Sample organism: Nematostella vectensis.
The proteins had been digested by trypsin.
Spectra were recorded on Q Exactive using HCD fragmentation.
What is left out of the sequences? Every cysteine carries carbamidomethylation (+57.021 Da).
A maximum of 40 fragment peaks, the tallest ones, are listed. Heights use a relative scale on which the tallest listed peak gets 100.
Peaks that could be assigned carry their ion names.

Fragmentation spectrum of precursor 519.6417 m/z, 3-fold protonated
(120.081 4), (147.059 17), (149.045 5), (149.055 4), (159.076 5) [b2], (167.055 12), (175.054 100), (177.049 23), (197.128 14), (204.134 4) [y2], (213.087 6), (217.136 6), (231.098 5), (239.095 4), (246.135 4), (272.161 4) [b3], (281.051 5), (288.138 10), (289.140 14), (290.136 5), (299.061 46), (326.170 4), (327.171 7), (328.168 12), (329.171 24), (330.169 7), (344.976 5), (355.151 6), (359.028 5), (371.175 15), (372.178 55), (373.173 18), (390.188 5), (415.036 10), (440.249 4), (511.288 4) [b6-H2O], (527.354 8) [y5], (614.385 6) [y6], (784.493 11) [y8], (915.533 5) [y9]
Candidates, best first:
  SALASVIMGLSPLLGK (probable)
Modified residues: none
Molecular formula: C70H125N17O20S
Theoretical neutral mass: 1555.9008 Da
Error: +1.6 ppm
Matched intensity: 9%
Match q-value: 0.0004
Protein: Phosphatase PP2A regulatory subunit A/Splicing factor 3B subunit 1-like HEAT repeat domain-containing protein (NEMVEDRAFT_v1g237453, A7SRI7)
Taxon: Nematostella vectensis
Order not shown by the fragments: S1-A2, A4-I7, G9-L10, P12-L14, G15-K16